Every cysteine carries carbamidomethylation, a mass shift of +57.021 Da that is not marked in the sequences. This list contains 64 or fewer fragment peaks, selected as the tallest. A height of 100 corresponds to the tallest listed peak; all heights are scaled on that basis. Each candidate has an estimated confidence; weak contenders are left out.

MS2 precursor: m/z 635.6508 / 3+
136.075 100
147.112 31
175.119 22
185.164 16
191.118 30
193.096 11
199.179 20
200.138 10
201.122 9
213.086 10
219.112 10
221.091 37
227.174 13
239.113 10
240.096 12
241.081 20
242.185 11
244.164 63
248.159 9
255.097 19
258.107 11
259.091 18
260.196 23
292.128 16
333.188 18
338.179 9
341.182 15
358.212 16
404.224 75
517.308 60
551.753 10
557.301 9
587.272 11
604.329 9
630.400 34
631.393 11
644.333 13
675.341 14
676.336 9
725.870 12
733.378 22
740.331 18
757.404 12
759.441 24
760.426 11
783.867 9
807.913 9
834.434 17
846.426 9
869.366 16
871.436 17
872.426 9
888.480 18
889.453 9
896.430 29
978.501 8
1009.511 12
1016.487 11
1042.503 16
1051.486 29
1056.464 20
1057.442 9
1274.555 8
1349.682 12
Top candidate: YGAYTPDKIYTEQDIK (90%)
Monoisotopic mass: 1903.9204 Da; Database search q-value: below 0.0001
Labelled peaks:
136.075 100 imm. Y
147.112 31 y1
175.119 22 ?
185.164 16 ?
191.118 30 ?
193.096 11 a2
199.179 20 ?
200.138 10 ?
201.122 9 ?
213.086 10 ?
219.112 10 ?
221.091 37 b2
227.174 13 ?
239.113 10 ?
240.096 12 ?
241.081 20 ?
242.185 11 y2-H2O
244.164 63 ?
248.159 9 ?
255.097 19 ?
258.107 11 ?
259.091 18 ?
260.196 23 y2
292.128 16 b3
333.188 18 ?
338.179 9 ?
341.182 15 internal-PDK
358.212 16 ?
404.224 75 ?
517.308 60 ?
551.753 10 ?
557.301 9 ?
587.272 11 ?
604.329 9 ?
630.400 34 ?
631.393 11 ?
644.333 13 ?
675.341 14 y11²⁺
676.336 9 ?
725.870 12 y12²⁺
733.378 22 y6
740.331 18 ?
757.404 12 ?
759.441 24 ?
760.426 11 ?
783.867 9 ?
807.913 9 ?
834.434 17 ?
846.426 9 ?
869.366 16 ?
871.436 17 y15²⁺
872.426 9 ?
888.480 18 ?
889.453 9 ?
896.430 29 b8
978.501 8 ?
1009.511 12 b9
1016.487 11 ?
1042.503 16 ?
1051.486 29 ?
1056.464 20 ?
1057.442 9 ?
1274.555 8 ?
1349.682 12 y11

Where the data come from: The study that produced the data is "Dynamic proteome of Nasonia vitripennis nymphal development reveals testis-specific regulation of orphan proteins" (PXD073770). organism=Nasonia vitripennis. Digestion enzyme: trypsin. The instrument in this experiment was Q Exactive HF.